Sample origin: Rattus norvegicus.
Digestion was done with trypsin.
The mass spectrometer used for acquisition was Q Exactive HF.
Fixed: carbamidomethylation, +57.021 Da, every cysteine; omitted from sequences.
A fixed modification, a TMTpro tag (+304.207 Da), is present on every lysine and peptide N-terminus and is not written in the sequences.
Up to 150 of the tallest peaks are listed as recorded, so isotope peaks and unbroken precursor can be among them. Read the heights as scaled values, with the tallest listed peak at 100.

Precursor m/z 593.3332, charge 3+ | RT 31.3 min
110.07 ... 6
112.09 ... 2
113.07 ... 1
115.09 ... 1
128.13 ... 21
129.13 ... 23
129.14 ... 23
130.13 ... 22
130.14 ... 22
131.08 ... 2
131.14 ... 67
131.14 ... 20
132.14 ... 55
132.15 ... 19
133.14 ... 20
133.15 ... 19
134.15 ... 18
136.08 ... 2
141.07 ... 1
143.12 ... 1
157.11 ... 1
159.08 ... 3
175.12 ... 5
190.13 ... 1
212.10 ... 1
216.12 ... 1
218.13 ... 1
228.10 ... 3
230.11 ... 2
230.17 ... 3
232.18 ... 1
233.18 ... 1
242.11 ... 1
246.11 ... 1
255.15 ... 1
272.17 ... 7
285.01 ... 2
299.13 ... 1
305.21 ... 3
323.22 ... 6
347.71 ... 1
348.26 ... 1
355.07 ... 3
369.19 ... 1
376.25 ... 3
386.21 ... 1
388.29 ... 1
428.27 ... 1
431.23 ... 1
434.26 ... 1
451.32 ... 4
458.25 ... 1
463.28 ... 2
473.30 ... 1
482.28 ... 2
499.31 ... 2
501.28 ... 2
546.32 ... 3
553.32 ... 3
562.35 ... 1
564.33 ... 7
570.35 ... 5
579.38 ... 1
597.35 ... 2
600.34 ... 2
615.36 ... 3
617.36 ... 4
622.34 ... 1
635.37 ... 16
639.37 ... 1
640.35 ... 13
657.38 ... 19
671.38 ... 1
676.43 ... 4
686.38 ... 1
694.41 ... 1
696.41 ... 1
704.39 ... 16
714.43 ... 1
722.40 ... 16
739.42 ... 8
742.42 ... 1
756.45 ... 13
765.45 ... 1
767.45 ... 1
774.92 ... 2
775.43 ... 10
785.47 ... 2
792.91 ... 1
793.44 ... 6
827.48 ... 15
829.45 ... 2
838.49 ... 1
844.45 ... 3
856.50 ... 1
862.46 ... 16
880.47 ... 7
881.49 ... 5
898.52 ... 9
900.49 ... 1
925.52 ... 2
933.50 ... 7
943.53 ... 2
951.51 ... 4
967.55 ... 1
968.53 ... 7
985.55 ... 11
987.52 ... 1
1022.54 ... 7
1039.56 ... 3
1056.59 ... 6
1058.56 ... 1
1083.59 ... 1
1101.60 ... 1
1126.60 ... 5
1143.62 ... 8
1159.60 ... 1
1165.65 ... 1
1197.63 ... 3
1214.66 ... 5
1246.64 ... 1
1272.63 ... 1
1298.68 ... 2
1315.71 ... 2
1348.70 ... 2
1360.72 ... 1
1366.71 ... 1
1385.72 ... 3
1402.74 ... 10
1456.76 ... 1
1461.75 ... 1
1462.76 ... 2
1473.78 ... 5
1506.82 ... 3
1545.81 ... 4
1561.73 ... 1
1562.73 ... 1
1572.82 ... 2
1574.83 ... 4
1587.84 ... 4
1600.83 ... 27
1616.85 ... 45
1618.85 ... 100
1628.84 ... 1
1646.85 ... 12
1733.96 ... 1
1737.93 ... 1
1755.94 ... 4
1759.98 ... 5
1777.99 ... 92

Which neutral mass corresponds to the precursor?
Applying (m/z − 1.00728) × 3 yields 1776.978 Da.

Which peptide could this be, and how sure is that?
{"ASTASASAAVSAARPR": "99%"}

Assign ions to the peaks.
imm(R-NH3) = 112.09 | reporter ion = 128.13 | reporter ion = 129.13 | reporter ion = 129.14 | reporter ion = 130.13 | reporter ion = 130.14 | int(AS-CO) = 131.08 | reporter ion = 131.14 | reporter ion = 131.14 | reporter ion = 132.14 | reporter ion = 132.15 | reporter ion = 133.14 | reporter ion = 133.15 | reporter ion = 134.15 | int(AS-H2O) = 141.07 | y1-H2O = 157.11 | int(AS) = 159.08 | y1 = 175.12 | int(ASA-H2O) = 212.10 | int(SAS-H2O) = 228.10 | int(ASA) = 230.11 | int(SAS) = 246.11 | y2-NH3 = 255.15 | y2 = 272.17 | tag ion = 305.21 | a1 = 348.26 | b1 = 376.25 | int(SAAR) = 386.21 | y3 = 428.27 | b2 = 463.28 | y4-NH3 = 482.28 | y4 = 499.31 | b3-H2O = 546.32 | y5-NH3 = 553.32 | b3 = 564.33 | y5 = 570.35 | b4-H2O = 617.36 | b4 = 635.37 | y6-H2O = 639.37 | y6-NH3 = 640.35 | y6 = 657.38 | a5 = 694.41 | b5-H2O = 704.39 | b5 = 722.40 | y7-NH3 = 739.42 | y7 = 756.45 | a6 = 765.45 | b6-H2O = 775.43 | b6 = 793.44 | y8 = 827.48 | b7-H2O = 862.46 | b7 = 880.47 | y9-NH3 = 881.49 | y9 = 898.52 | b8-H2O = 933.50 | b8 = 951.51 | y10-H2O = 967.55 | y10-NH3 = 968.53 | y10 = 985.55 | b9 = 1022.54 | y11-NH3 = 1039.56 | y11 = 1056.59 | y12-NH3 = 1126.60 | y12 = 1143.62 | y13-NH3 = 1197.63 | y13 = 1214.66 | y14-NH3 = 1298.68 | y14 = 1315.71 | y15-NH3 = 1385.72 | y15 = 1402.74 | b14 = 1506.82 | prec = 1777.99

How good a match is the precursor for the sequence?
The calculated value is m/z 593.3328, and the resulting error is +0.6 ppm.

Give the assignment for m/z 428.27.
At m/z 428.27: y3, corresponding to the last 3 residues (RPR), charge 1+.

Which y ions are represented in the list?
y1, y2, y3, y4, y5, y6, y7, y8, y9, y10, y11, y12, y13, y14 and y15.

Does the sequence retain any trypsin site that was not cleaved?
No, none.